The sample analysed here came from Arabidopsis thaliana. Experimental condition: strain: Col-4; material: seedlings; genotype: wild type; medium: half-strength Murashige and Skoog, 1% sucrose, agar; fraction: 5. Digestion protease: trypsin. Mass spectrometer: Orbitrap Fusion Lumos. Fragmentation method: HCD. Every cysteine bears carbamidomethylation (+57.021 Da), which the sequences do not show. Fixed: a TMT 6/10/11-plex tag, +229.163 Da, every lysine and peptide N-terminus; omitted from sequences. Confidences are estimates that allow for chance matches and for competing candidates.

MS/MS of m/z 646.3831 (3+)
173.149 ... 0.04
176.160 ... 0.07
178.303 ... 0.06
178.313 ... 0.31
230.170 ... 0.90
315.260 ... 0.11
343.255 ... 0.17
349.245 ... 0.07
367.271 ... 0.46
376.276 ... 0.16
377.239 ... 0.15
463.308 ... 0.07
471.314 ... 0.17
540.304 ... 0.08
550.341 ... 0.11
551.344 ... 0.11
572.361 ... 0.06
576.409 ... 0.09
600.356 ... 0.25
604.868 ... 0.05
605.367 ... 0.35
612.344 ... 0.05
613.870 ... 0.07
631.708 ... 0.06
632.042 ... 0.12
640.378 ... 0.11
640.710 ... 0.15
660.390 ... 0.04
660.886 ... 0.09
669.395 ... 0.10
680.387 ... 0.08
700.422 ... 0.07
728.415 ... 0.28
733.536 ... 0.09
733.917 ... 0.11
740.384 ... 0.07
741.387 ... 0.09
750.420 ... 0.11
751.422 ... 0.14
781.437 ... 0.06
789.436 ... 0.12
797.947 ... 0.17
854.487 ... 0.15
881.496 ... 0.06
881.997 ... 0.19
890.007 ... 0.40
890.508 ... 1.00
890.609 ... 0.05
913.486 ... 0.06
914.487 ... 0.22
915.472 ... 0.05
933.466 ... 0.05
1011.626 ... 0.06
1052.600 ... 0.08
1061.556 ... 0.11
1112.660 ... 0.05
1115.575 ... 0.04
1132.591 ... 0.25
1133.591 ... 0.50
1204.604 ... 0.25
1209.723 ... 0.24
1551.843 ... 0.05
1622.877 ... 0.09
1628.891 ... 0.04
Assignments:
- 230.170: cleaved tag
- 315.260: a1
- 343.255: b1
- 367.271: y2²⁺
- 376.276: y1
- 471.314: b2
- 572.361: a3
- 600.356: b3
- 605.367: y6²⁺
- 640.378: parent-H2O³⁺
- 640.710: parent-NH3³⁺
- 660.390: y7-H2O²⁺
- 660.886: y7-NH3²⁺
- 669.395: y7²⁺
- 700.422: a4
- 728.415: b4
- 733.536: y2
- 733.917: y8²⁺
- 781.437: b9²⁺
- 789.436: y9-NH3²⁺
- 797.947: y9²⁺
- 1011.626: y4
- 1204.604: b8
- 1209.723: y6
Plausible peptides:
  LQEQPTYDKK [99%]
Molecular formula: C79[13C]12H148N17[15N]3O25; Calculated mass: 1936.1238 Da; Error: +1.9 ppm; Backbone bonds with an ion: 7 of 9; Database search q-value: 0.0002; Measured neutral mass: 1936.127 Da; Residues whose order the peaks leave open: P5-T6, Y7-D8
Apparently also in the isolation window: FYAESSK/2 at m/z 645.36, with y2 463.308, b2 540.304, y3 550.341, b4 740.384, y5 750.420, y6 913.486